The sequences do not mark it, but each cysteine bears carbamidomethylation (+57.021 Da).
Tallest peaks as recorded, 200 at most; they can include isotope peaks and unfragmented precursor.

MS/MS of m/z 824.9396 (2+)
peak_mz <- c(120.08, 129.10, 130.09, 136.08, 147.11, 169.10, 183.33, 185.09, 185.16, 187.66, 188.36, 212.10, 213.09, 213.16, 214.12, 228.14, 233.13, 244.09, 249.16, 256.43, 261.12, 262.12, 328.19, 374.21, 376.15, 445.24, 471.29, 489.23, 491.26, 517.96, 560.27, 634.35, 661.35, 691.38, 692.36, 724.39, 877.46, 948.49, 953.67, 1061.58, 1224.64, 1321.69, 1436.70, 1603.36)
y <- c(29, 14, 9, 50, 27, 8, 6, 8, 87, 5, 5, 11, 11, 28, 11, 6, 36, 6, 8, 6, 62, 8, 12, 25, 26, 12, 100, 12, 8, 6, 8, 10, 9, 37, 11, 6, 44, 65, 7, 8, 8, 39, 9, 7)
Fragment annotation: 129.10 is y1-18, 130.09 is y1-17, 136.08 is immonium Y, 147.11 is y1, 185.09 is internal-DP-28, 185.16 is a2, 212.10 is internal-PN, 213.09 is internal-DP, 213.16 is b2, 228.14 is internal-NL, 233.13 is internal-PY-28, 261.12 is internal-PY, 262.12 is internal-PY 13C, 328.19 is b3, 374.21 is internal-PYI, 376.15 is internal-DPY, 445.24 is internal-PYIA, 471.29 is y4, 489.23 is internal-DPYI, 634.35 is y5, 661.35 is y11^2, 691.38 is y6, 877.46 is y7, 948.49 is y8, 1061.58 is y9, 1224.64 is y10, 1321.69 is y11
Plausible peptides:
1. LVDPYIAWGYPNLK (99%)
Matched intensity: 84%; Order not shown by the fragments: L1-V2, P11-L13

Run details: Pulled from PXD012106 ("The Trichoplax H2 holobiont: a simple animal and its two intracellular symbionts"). The analysed material came from Trichoplax sp. H2. Recorded for this sample: material: whole animals. Protein digestion was performed with trypsin. MS2 spectra: HCD, acquired on Q Exactive.